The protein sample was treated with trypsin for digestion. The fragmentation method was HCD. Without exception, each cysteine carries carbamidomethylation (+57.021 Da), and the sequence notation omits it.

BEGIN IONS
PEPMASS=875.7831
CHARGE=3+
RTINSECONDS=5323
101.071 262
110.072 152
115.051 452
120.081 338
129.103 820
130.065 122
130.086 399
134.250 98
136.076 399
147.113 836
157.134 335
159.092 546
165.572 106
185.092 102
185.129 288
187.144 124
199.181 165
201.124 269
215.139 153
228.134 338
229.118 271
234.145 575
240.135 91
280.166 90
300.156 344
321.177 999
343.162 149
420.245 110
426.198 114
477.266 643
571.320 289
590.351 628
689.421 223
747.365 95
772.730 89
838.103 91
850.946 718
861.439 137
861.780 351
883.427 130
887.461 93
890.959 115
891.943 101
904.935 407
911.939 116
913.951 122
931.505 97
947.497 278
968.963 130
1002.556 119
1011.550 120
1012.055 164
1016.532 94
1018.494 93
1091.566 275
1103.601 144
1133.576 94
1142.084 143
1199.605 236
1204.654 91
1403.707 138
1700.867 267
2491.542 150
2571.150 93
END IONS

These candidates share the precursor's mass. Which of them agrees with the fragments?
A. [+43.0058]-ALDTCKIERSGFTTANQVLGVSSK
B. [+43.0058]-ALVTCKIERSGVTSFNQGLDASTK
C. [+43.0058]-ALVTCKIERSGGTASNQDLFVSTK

Best fit: A

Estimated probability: 0.85
Identified fragments:
  101.07 immonium Q
  115.05 b1
  120.08 immonium F
  129.10 y1-H2O
  130.09 y1-NH3
  147.11 y1
  201.12 internal LD-CO
  228.13 b2
  229.12 internal LD
  234.15 y2
  321.18 y3
  343.16 b3
  420.25 y4
  426.20 b4-H2O
  477.27 y5
  590.35 y6
  689.42 y7
  890.96 y17^2+
  904.94 b16^2+
  947.50 y18^2+
  968.96 b17^2+
  1002.56 y10
  1011.55 y19^2+
  1012.06 y19^2+ isotope
  1018.49 b18^2+
  1091.57 y20^2+
  1103.60 y11
  1133.58 y21-NH3^2+
  1142.08 y21^2+
  1199.61 y22^2+
  1204.65 y12